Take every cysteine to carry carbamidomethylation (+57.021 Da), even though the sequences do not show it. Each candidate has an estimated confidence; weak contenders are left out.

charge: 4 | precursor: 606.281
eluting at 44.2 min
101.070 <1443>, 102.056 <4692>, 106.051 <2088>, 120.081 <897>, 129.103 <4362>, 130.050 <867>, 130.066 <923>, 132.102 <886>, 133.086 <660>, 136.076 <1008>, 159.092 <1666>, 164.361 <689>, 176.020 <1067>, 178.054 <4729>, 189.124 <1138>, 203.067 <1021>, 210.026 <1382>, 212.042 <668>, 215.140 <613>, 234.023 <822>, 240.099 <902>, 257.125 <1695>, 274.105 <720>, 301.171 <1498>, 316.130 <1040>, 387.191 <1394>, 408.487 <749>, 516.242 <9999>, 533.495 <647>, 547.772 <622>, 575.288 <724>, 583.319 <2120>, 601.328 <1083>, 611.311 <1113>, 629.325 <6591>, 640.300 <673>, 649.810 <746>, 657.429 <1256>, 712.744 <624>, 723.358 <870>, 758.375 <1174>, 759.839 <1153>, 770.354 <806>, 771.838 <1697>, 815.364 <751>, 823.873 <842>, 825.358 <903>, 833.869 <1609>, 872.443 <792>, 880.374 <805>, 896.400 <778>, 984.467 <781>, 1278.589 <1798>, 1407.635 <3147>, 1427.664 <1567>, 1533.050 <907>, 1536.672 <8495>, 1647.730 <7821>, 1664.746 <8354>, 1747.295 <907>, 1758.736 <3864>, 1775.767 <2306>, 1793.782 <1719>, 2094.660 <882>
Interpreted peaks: 101.070 imm(Q); 102.056 imm(E); 106.051 y(1); 159.092 imm(W); 203.067 y(2)-H2O; 274.105 int(SGE); 316.130 int(EW); 387.191 int(SGEL); 516.242 b(6); 575.288 y(9) 2+; 601.328 a(7); 611.311 b(7)-H2O; 629.325 b(7); 758.375 b(8); 759.839 y(12)-H2O 2+; 823.873 y(13)-H2O 2+; 880.374 y(7); 1278.589 y(10); 1407.635 y(11); 1536.672 y(12); 1647.730 y(13)-NH3; 1664.746 y(13); 1775.767 y(14)-H2O; 1793.782 y(14)
Peptide candidates:
1) GGKSGELEQEEERLSKEWEDS (very likely, 90%)
Chemical formula: C100H156N28O42
Intensity explained: 59%
Cleavages seen: 9 of 20
Protein match: Chromogranin-A (CHGA, P10645)
Taxon: Homo sapiens
Precursor neutral mass: 2421.095 Da

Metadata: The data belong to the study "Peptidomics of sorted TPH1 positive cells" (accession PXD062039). Material from Homo sapiens was analysed. Human duodenal organoids with TPH1-Venus labelled enterochromaffin cells were sorted by FACS into fluorescent (TPH1 positive) and non-fluorescent (negative) populations. Peptidomics compared the two populations from independent sorts. The spectra come from peptides that were not subjected to protease digestion. Instrument: Q Exactive.